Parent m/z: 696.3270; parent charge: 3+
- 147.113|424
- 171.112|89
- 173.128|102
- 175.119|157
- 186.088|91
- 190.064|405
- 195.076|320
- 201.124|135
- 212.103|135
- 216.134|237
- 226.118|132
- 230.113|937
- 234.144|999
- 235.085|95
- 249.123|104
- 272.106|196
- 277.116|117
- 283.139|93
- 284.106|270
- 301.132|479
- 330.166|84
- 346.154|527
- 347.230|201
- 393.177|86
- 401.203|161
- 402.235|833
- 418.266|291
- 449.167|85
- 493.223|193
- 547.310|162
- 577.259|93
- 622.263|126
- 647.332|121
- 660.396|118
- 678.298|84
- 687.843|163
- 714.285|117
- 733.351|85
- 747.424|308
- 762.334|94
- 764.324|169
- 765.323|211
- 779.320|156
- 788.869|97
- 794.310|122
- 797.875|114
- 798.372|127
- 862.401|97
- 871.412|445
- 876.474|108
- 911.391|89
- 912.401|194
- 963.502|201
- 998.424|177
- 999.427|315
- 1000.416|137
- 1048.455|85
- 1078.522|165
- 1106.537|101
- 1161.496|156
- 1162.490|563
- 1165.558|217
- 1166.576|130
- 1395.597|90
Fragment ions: 147.113 (y1), 234.144 (y2), 347.230 (y3), 418.266 (y4), 547.310 (y5), 660.396 (y6), 747.424 (y7), 876.474 (y8), 963.502 (y9), 1078.522 (y10), 1165.558 (y11), 647.332 (y12 2+), 733.351 (y14 2+), 797.875 (y15 2+), 871.412 (y16 2+), 346.154 (b2), 493.223 (b3), 622.263 (b4), 794.310 (b6), 714.285 (b12 2+), 216.134 (y2-H2O), 201.124 (y4-NH3 2+), 788.869 (y15-H2O 2+), 862.401 (y16-H2O 2+), 762.334 (b13-NH3 2+), 190.064 (a1), 249.123 (internal FE-CO), 277.116 (internal FE), 330.166 (internal ESL), 401.203 (internal SLEA), 449.167 (internal FEGD), 798.372 (y15 2+ isotope)
Top hit: [Carbamidomethyl]-C[Carbamidomethyl]KFEGDKSDSESLEAISK, 70% or none of these, 30%
Measured neutral mass: 2085.959 Da

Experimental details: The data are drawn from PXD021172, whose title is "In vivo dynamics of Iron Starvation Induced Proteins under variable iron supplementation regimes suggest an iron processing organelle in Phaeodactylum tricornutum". The biological material was derived from Phaeodactylum tricornutum. Sample conditions: material: cells. The digestion used trypsin. Measured on Q Exactive Plus.